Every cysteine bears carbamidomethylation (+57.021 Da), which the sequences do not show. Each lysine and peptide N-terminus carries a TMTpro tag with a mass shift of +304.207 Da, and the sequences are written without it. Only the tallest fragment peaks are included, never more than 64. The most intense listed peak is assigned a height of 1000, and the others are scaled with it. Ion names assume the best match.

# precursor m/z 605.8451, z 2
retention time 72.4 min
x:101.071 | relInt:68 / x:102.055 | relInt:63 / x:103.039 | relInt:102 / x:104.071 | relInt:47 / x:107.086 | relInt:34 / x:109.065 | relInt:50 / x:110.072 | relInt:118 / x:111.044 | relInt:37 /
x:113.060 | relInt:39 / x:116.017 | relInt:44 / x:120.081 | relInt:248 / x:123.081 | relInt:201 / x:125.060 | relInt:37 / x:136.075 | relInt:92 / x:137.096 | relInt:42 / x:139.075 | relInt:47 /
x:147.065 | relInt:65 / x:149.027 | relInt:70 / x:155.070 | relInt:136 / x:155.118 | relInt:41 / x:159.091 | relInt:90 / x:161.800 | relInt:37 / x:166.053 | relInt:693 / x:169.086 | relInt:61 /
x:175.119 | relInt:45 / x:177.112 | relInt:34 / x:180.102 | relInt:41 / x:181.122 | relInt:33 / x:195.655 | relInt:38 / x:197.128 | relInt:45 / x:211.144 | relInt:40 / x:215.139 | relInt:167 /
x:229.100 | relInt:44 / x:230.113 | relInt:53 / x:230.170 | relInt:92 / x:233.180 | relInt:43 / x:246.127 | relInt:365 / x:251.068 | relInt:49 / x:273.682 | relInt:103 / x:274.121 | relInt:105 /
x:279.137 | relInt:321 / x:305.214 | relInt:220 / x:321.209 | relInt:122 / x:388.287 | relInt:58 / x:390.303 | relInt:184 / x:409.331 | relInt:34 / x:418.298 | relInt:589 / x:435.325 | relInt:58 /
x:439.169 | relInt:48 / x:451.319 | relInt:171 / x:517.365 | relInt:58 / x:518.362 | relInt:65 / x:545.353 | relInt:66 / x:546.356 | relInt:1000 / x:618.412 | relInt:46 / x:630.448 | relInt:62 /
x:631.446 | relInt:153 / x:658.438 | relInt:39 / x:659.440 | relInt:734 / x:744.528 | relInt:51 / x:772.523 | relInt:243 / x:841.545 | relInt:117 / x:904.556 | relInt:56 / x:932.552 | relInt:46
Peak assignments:
| m/z | ion |
|---|---|
| 166.053 | y1 |
| 279.137 | y2 |
| 439.169 | y3 |
| 418.298 | b1 |
| 546.356 | b2 |
| 659.440 | b3 |
| 772.523 | b4 |
| 932.552 | b5 |
| 102.055 | y1-CH4SO |
| 215.139 | y2-CH4SO |
| 390.303 | a1 |
| 518.362 | a2 |
| 631.446 | a3 |
| 744.528 | a4 |
| 904.556 | a5 |
| 246.127 | int(LC-CO) |
| 274.121 | int(LC) |
| 101.071 | immonium Q |
| 305.214 | whole tag |
Suggested sequence: IQLLCLM(+15.99) (0.99)
Formula: C47[13C]7H96N10[15N]2O14S2 | Precursor mass error: -2.4 ppm | Matched intensity: 62% | Protein match: 26S proteasome non-ATPase regulatory subunit 13 (PSMD13, Q9UNM6) | Location: 272-278 | Observed mass: 1209.676 Da | Specificity: one end was not made by the enzyme | Order not fixed by the main ion series: none

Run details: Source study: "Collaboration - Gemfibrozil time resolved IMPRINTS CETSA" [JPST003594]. Taxon: Homo sapiens. Conditions of this sample: strain: PC3; fraction: 18. Proteins were cut into peptides with trypsin. The peptide ions were fragmented by HCD; the mass spectrometer was Q Exactive.